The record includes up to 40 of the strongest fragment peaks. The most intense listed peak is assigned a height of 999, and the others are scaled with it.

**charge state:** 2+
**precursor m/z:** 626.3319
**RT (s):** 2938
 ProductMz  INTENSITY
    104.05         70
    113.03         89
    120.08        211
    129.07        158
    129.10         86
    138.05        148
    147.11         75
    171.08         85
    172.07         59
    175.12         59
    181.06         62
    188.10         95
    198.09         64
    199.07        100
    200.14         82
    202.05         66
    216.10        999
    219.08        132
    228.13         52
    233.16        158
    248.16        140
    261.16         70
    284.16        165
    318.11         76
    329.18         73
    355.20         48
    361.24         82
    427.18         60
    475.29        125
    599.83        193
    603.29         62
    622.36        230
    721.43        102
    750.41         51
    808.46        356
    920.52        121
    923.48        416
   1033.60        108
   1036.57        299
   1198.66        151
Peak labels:
  120.08 Imm-F
  129.10 y1-H2O
  147.11 y1
  188.10 a2
  198.09 b2-H2O
  199.07 b2-NH3
  200.14 int NL-CO
  216.10 b2
  228.13 int NL
  248.16 y2
  329.18 b3
  361.24 y3
  427.18 b4-NH3
  475.29 y4
  622.36 y5
  721.43 y6
  808.46 y7
  923.48 y8
  1036.57 y9
Sequence: TNLDSVFNLTK (confidence 0.99)
Formula: C55H90N14O19
Error: -1.1 ppm
Share of listed intensity explained: 63%
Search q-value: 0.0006
Measured neutral mass: 1250.649 Da

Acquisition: Derived from Cupriavidus necator H16. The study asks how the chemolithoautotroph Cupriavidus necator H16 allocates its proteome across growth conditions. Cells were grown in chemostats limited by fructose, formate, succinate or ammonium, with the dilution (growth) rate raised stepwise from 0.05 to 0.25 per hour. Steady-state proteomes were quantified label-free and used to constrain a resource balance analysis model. Recorded for this sample: strain: H16 (DSM 428); genome: GCA_000009285.2; material: whole cells; setting: chemostat steady state; medium: minimal medium, ammonium limitation (fructose carbon source); dilution rate: 0.20 per hour. Protein digestion was performed with trypsin. Instrument and fragmentation method: Q Exactive HF, HCD.